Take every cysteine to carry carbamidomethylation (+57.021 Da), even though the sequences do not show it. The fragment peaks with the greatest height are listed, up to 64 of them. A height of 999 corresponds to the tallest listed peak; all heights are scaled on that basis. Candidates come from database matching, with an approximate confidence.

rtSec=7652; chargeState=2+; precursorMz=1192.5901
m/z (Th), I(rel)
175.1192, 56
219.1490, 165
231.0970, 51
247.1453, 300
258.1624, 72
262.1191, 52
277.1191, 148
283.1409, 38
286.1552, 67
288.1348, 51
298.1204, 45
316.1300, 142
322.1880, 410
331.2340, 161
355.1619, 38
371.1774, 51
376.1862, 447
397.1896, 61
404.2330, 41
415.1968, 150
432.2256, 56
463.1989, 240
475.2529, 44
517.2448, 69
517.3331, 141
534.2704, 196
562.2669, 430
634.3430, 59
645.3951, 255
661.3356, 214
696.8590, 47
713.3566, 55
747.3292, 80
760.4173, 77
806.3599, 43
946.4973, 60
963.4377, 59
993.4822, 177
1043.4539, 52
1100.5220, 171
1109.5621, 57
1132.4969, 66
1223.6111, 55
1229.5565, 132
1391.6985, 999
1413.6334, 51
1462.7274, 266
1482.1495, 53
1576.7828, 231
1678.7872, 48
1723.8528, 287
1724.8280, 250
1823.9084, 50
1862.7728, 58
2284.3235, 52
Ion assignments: y13 (1391.6985); b3 (376.1862); b4 (562.2669); b2 (247.1453); y16 (1723.8528); y14 (1462.7274); y7 (645.3951); internal FEW (463.1989); y15 (1576.7828); b5 (661.3356); a4 (534.2704); b8 (993.4822); a2 (219.1490); y3 (331.2340); internal EWV (415.1968); internal FE (277.1191); internal EW (316.1300); y5 (517.3331); y8 (760.4173); internal WV-CO (258.1624); internal WV (286.1552); internal EWV-H2O (397.1896); y9 (946.4973); y10 (1109.5621); internal VFNA (432.2256); y11 (1223.6111); internal FN (262.1191); internal EW-CO (288.1348); internal EW-H2O (298.1204); internal NAP (283.1409)
First choice: VFEWVFNAPANYWDGASVAIK 99%
PTMs: none
Chemical formula: C115H158N26O30
Monoisotopic mass: 2383.1637 Da
Error: +0.8 ppm
Share of listed intensity explained: 73%
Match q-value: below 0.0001
Protein: Amino acid/amide ABC transporter substrate-binding protein, HAAT family (Pden_0052, A1AY25)
Taxon: Paracoccus denitrificans
Neutral mass: 2383.166 Da

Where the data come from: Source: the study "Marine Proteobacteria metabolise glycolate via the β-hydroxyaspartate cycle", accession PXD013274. Source organism: Paracoccus denitrificans PD1222. Experimental condition: strain: PD1222; material: cells; time: mid-exponential phase; extract: SDS lysate, tryptic peptides (SP3). Protease for the digest: trypsin. Run on Q Exactive.